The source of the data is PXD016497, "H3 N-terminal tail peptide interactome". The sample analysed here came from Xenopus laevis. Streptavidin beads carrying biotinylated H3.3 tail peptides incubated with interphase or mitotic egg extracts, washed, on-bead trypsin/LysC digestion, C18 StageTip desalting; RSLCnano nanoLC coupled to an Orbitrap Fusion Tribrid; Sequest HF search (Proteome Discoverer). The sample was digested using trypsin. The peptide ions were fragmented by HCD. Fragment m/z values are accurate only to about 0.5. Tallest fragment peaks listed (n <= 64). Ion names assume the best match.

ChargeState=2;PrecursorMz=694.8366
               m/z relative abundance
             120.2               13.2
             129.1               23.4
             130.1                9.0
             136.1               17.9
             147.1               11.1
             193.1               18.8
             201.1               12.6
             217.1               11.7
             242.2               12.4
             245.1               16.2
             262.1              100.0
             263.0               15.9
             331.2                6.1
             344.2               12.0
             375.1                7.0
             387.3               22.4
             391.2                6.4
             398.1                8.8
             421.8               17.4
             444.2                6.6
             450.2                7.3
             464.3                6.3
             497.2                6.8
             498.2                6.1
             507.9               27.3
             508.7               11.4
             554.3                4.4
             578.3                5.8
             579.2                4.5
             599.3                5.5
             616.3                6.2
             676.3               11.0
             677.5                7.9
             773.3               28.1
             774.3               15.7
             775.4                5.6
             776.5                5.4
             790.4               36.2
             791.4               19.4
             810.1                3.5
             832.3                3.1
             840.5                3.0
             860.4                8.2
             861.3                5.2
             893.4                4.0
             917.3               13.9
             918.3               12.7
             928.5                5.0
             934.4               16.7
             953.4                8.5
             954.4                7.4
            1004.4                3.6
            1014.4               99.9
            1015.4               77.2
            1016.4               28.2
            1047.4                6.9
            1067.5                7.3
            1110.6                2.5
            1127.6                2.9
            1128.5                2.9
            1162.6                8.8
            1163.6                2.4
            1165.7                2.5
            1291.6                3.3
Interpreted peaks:
450.2,y4+
676.3,y6+ +PE
773.3,y7+ +P
387.3,y7++
860.4,y8+ +S
917.3,y9+ +G
1014.4,y10+ +P
507.9,y10++
1127.6,y11+ +I
262.1,b2+ +FN
375.1,b3+ +I
616.3,b6+ +PGS
421.8,y8-H2O++
1110.6,y11-NH3+
245.1,b2-NH3+
599.3,b6-NH3+
444.2,a4+
774.3,y7+ isotope
861.3,y8+ isotope
1015.4,y10+ isotope
Putative peptide: FNIPGSPPESMGR (prob. 99%)
Modifications: none
Calculated monoisotopic mass: 1387.6554 Da
Error: +2.3 ppm
Intensity explained: 53%
Backbone bonds with an ion: 7 of 12
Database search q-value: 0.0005
Precursor neutral mass: 1387.659 Da